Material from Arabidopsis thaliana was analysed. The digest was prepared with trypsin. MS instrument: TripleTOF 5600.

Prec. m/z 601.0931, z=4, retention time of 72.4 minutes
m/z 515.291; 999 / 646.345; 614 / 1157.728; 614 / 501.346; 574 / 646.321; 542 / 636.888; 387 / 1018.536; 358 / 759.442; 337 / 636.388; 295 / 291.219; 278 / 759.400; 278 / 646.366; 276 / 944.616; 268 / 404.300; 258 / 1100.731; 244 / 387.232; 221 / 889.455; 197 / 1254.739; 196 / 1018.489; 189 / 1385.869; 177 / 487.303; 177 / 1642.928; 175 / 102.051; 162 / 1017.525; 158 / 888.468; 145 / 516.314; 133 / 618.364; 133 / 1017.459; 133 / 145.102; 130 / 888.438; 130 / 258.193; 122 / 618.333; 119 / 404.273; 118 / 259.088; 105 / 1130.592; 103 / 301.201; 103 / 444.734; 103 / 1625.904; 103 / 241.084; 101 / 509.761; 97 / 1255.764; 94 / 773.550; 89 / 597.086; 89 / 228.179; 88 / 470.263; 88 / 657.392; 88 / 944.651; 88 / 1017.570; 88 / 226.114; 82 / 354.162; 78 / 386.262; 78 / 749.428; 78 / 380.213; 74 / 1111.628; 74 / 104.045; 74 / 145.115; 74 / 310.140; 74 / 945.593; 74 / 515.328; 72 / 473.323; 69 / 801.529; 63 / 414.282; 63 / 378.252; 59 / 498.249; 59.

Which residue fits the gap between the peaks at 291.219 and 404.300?
For a gap of 113.081, the match is leucine or isoleucine (L/I), with residue mass 113.084.

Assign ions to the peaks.
291.22: y1
404.30: y2
501.35: y3
773.55: y4
944.62: y6
1157.73: y9
636.39: y10^2
1642.93: y13
258.19: b1
387.23: b2
515.29: b3
646.35: b4
888.47: b6
1130.59: b8
1254.74: y10-NH3
1625.90: y13-NH3
487.30: a3
636.89: y10^2+i

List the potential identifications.
* (+144.10)-LEQMLEELNGGVGNK(+144.10)PLK(+144.10)	almost certain, 99%

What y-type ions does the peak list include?
y1, y2, y3, y4, y6, y9, y10 and y13.

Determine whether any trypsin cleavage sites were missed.
The peptide contains none.

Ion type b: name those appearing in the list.
b1, b2, b3, b4, b6 and b8.